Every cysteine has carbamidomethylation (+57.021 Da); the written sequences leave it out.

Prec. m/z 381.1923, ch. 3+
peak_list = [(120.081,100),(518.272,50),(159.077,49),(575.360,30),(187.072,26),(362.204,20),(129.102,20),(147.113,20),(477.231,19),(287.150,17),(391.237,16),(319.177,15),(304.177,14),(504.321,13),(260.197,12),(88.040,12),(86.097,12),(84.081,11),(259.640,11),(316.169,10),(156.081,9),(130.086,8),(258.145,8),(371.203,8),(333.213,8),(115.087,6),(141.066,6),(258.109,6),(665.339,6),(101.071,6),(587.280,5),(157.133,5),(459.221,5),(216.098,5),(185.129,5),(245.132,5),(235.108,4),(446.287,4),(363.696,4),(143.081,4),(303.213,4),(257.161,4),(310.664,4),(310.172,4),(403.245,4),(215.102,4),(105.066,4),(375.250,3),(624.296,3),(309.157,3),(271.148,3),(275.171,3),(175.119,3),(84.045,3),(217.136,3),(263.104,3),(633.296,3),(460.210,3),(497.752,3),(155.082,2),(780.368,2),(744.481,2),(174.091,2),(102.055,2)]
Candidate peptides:
* FRVDFDSQK - 99%
Mods: none | Elemental formula: C51H76N14O16 | Monoisotopic mass: 1140.5564 Da | Precursor mass error: -1.1 ppm | Bonds covered: 8 of 8 | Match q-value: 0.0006 | Residues whose order the peaks leave open: none
Fragment ions: {"y1": 147.113, "y2": 275.171, "y3": 362.204, "y4": 477.231, "y5": 624.296, "y8^2": 497.752, "b2": 304.177, "b3": 403.245, "b4": 518.272, "b4^2": 259.640, "b5": 665.339, "b6": 780.368, "y1-H2O": 129.102, "y1-NH3": 130.086, "y2-H2O": 257.161, "y2-NH3": 258.145, "y4-H2O": 459.221, "b2-NH3": 287.150, "a3": 375.250, "int(VD)": 215.102, "int(SQ)": 216.098, "int(DF-CO)": 235.108, "int(DF)": 263.104, "int(RVD)": 371.203, "immonium Q-NH3": 84.045, "immonium K-NH3": 84.081, "immonium D": 88.040, "immonium Q": 101.071, "immonium F": 120.081}

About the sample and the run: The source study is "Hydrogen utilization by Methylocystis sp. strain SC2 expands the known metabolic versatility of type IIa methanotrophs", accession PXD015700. The material is from Methylocystis hydrogenophila. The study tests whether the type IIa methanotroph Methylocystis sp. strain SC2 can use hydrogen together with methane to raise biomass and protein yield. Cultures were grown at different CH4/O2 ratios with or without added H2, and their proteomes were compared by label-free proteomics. Conditions of this sample: strain: SC2; material: cells. Digest: trypsin. The instrument used was Q Exactive.